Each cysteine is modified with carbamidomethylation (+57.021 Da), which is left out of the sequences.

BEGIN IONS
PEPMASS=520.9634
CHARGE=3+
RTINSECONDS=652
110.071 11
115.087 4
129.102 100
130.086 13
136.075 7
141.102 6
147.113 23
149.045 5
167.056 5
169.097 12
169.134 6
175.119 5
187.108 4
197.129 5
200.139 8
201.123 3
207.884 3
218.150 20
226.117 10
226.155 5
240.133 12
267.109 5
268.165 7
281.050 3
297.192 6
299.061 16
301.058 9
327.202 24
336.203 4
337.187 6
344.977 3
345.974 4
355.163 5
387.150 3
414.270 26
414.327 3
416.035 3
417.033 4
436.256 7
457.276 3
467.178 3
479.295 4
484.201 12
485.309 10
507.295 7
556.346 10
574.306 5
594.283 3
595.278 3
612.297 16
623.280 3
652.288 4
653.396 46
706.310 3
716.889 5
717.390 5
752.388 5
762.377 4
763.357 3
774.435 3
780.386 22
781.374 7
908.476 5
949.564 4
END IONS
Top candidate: KPQEEPAKPAAPVAK (99%)
Modifications: none | Elemental formula: C70H117N19O21 | Monoisotopic mass: 1559.8671 Da | Error: +0.8 ppm | Explained intensity: 78% | Backbone bonds with an ion: 10 of 14 | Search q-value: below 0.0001 | Measured neutral mass: 1559.868 Da | Order not shown by the fragments: Q3-E5, P6-A7, P12-V13
Peaks accounted for:
y(1)-H2O	129.102
y(1)-NH3	130.086
y(1)	147.113
b(3)-NH3++	169.097
int. PV-CO	169.134
int. PV	197.129
y(2)-H2O	200.139
y(2)-NH3	201.123
y(2)	218.150
int. PQ	226.117
b(2)	226.155
int. PAA	240.133
int. APV	268.165
int. PAK	297.192
y(7)++	327.202
b(3)-H2O	336.203
b(3)-NH3	337.187
int. PQE	355.163
int. QEE	387.150
y(4)	414.270
int. PAAPV	436.256
int. PQEE	484.201
y(5)	485.309
int. PAAPVA	507.295
y(6)	556.346
b(11)++	574.306
b(5)-H2O	594.283
b(5)	612.297
int. PQEEPA	652.288
y(7)	653.396
y(14)++	716.889
y(14)++ iso1	717.390
a(7)	752.388
b(7)-H2O	762.377
b(7)-NH3	763.357
b(7)	780.386
b(8)	908.476

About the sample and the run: The peptides result from digestion with trypsin. Run on Q Exactive, fragmented with HCD.